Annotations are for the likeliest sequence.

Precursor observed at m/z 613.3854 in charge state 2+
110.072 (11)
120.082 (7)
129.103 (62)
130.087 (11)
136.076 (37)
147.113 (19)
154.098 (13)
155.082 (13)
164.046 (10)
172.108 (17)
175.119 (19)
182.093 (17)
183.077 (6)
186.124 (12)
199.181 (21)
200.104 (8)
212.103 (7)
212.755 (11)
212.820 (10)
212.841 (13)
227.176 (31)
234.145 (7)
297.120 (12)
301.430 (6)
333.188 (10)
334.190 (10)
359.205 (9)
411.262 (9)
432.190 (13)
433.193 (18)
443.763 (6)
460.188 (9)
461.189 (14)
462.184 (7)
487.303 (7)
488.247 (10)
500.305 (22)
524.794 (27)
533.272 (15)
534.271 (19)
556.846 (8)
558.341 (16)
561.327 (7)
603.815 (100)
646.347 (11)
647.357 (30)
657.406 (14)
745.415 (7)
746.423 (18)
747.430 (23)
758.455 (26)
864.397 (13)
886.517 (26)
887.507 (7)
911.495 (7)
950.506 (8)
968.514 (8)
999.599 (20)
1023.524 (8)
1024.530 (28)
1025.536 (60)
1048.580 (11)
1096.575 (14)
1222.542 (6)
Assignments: y1 +R (175.119), y3 +PS (359.205), y4 +K (487.303), y5 +A (558.341), y6 +V (657.406), y7 +T (758.455), y8 +Q (886.517), y8²⁺ (443.763), y9 +L (999.599), y9²⁺ (500.305), y10²⁺ +L (556.846), b2 +IL (227.176), a2 (199.181)
Putative IDs: {"ILLQTVAKPSR": "confident, 99%"}
Mods: none | Formula: C55H100N16O15 | Calculated mass: 1224.7554 Da | Error: +0.7 ppm | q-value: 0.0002 | Residues whose order the peaks leave open: P9-S10

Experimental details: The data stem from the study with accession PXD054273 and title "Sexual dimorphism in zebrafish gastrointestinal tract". The biological source of the sample is Danio rerio. Sample details: material: gastrointestinal tract. Proteolytic enzyme: trypsin. Instrument: Q Exactive HF (fragmentation by HCD).